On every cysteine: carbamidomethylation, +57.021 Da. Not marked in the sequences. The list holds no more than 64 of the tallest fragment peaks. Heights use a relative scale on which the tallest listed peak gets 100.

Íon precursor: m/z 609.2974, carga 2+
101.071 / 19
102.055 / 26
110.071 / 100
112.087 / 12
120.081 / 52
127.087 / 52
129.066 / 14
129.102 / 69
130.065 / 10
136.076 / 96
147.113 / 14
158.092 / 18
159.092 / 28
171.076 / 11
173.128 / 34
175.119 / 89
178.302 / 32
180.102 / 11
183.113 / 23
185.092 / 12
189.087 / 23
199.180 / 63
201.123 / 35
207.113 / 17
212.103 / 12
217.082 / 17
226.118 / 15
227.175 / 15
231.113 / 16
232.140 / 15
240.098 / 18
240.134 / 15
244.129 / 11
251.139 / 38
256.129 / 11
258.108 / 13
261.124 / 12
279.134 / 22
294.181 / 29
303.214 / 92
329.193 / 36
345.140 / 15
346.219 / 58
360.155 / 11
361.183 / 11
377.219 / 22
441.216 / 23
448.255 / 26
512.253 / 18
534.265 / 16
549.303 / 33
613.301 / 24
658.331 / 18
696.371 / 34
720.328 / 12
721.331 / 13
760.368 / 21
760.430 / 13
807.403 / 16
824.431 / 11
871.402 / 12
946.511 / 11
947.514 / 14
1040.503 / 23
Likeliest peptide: ISEQFTAM[Oxidation]FK [99%]
Modified residues: oxidation on M8; Calculated monoisotopic mass: 1216.5798 Da; Precursor mass error: +0.4 ppm; Share of listed intensity explained: 32%; Backbone bonds with an ion: 7 of 9; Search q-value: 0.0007; Observed mass: 1216.580 Da; Order not fixed by the main ion series: I1-S2, E3-Q4
Ion assignments:
ion	m/z
imm Q	101.071
imm E	102.055
imm F	120.081
y_1-H2O	129.102
y_1	147.113
a_2	173.128
b_2-H2O	183.113
b_2	201.123
y_2	294.181
y_3-CH4SO	377.219
y_3	441.216
y_4-CH4SO	448.255
y_4	512.253
y_5-CH4SO	549.303
y_5	613.301
y_6-CH4SO	696.371
y_6	760.368
y_7-CH4SO	824.431
y_7-NH3	871.402
y_9-CH4SO	1040.503

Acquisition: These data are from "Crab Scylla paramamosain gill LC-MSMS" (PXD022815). Organism of origin: Scylla paramamosain. Cleaved with trypsin. Acquired on Orbitrap Fusion Lumos with HCD.